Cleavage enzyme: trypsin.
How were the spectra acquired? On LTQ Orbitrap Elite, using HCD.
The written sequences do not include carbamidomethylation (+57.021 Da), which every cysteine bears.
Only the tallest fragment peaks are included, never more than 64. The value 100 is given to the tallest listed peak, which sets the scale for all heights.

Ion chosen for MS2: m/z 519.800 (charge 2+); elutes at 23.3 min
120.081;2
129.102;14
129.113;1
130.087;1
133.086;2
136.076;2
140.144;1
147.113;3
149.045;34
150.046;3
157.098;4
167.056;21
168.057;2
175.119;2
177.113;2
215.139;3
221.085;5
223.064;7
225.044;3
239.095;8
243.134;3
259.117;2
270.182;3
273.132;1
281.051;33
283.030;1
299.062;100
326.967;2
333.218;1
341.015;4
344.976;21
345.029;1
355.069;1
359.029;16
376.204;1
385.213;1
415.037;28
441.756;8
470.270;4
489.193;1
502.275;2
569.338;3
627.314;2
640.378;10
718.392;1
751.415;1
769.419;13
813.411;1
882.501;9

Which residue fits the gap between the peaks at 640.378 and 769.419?
Difference 129.041, in line with glutamate (E) (residue mass 129.043).

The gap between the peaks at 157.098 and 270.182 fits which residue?
Taking the difference yields 113.084, in agreement with leucine or isoleucine (L/I), residue mass 113.084.

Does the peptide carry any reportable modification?
No, there is none to report.

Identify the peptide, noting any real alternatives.
GVLEAVHSVK, probability 99%

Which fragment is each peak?
129.102 [a2], 130.087 [y1-NH3], 147.113 [y1], 157.098 [b2], 270.182 [b3], 333.218 [y3], 376.204 [y7-H2O++], 385.213 [y7++], 441.756 [y8++], 470.270 [b5], 569.338 [b6], 640.378 [y6], 751.415 [y7-H2O], 769.419 [y7], 882.501 [y8]